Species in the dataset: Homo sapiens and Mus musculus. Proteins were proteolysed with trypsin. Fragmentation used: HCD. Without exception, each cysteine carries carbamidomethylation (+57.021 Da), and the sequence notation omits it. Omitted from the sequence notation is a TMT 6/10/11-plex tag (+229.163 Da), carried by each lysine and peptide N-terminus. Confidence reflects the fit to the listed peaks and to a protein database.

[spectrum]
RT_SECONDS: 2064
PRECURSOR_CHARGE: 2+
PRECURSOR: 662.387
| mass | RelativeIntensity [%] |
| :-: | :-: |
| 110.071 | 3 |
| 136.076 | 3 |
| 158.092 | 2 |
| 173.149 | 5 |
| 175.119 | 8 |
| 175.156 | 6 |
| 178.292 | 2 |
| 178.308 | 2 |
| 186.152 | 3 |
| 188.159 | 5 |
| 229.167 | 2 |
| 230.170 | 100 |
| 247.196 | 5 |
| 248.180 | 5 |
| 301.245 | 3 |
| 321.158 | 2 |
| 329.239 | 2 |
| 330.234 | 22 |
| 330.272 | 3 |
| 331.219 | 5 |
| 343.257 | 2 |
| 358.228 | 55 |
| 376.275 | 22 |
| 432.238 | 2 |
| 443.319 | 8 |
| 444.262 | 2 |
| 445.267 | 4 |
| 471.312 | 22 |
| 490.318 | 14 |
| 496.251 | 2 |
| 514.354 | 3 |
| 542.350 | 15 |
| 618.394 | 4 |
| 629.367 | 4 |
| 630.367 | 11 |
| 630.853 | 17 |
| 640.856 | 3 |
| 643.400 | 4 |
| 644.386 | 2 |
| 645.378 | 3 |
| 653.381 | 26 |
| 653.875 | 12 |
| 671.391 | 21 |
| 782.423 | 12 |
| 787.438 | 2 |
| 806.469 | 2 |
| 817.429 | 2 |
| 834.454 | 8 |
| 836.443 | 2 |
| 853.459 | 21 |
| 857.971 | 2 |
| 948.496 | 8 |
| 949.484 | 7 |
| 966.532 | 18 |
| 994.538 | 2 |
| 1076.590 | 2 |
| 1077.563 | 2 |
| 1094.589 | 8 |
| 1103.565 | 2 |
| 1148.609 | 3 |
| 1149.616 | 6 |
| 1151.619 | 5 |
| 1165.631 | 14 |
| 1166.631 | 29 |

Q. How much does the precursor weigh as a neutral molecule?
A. Mass (neutral) 1322.759 Da, computed as (m/z − 1.00728) × 2.

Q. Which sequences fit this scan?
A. QIAEYNK, 0.99

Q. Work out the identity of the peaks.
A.
136.08: imm(Y)
230.17: intact tag
330.23: a1+
358.23: b1+
376.28: y1+
443.32: a2+
471.31: b2+
490.32: y2+
514.35: a3+
542.35: b3+
643.40: a4+
653.38: y3+
653.88: parent-NH3++
671.39: b4+
782.42: y4+
817.43: b5-NH3+
834.45: b5+
853.46: y5+
948.50: b6+

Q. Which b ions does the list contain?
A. b1, b2, b3, b4, b5 and b6.

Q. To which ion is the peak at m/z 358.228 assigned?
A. The annotation at m/z 358.228 is b1+, which stands for the first residue (Q), charge 1+.

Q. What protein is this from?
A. Intraflagellar transport protein 74 homolog (IFT74, Q96LB3, Homo sapiens), residues 582 to 588; the same sequence is also encoded elsewhere (other genes: 1).

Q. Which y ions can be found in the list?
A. y1, y2, y3, y4 and y5.